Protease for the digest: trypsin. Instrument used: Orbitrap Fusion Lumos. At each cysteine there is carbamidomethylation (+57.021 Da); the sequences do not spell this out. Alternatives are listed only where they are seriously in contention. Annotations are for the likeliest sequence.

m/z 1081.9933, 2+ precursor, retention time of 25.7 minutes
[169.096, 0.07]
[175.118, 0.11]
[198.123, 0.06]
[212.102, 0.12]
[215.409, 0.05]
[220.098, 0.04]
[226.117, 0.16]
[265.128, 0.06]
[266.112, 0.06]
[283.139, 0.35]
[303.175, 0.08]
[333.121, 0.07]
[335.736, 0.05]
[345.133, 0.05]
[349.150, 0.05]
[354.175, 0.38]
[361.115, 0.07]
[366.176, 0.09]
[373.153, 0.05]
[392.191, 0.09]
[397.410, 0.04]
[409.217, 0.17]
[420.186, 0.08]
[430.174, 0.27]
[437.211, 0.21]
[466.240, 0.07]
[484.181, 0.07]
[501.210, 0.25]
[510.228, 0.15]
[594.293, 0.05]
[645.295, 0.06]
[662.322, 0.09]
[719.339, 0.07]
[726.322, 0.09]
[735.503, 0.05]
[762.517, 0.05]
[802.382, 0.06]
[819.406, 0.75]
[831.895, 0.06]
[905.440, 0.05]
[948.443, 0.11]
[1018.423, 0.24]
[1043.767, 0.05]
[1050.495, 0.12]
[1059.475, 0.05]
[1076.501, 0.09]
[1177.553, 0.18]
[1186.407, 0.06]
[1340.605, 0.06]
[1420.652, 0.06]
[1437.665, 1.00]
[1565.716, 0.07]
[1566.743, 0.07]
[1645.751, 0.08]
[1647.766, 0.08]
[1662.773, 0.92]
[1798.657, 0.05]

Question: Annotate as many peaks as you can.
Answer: 175.118: y1+ +R, 303.175: y3+ +GA, 466.240: y4+ +Y, 594.293: y5+ +Q, 819.406: y7+ +PQ, 948.443: y8+ +E, 1076.501: y9+ +Q, 1177.553: y10+ +T, 1340.605: y11+ +Y, 1437.665: y12+ +P, 719.339: y12++, 1565.716: y13+ +Q, 1662.773: y14+ +P, 831.895: y14++, 169.096: b2+ +AP, 283.139: b3+ +N, 354.175: b4+ +A, 501.210: b5+ +M[+15.9949], 726.322: b7+ +PQ, 802.382: y7-NH3+, 1059.475: y9-NH3+, 1420.652: y12-NH3+, 1645.751: y14-NH3+, 265.128: b3-H2O+, 266.112: b3-NH3+, 437.211: b5-CH4SO+, 484.181: b5-NH3+, 662.322: b7-CH4SO+, 198.123: internal PQ-CO, 212.102: internal PN, 226.117: internal PQ, 333.121: internal NAM[+15.9949], 349.150: internal QYG, 373.153: internal M[+15.9949]PQ, 420.186: internal QQY, 430.174: internal PNAM[+15.9949], 645.295: internal PQQYGA

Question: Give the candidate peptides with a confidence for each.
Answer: APNAM[+15.9949]PQPYTQEPQQYGAR, almost certain, 99%

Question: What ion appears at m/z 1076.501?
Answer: Peak at m/z 1076.501, assigned y9+: the last 9 residues (QEPQQYGAR), charge 1+.

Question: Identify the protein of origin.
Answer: Peptidase family M16 domain protein (Fjoh_2012, A5FIC9), residues 249 to 267.

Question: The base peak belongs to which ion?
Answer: Identity of m/z 1437.665: y12+ - the last 12 residues (PYTQEPQQYGAR), charge 1+.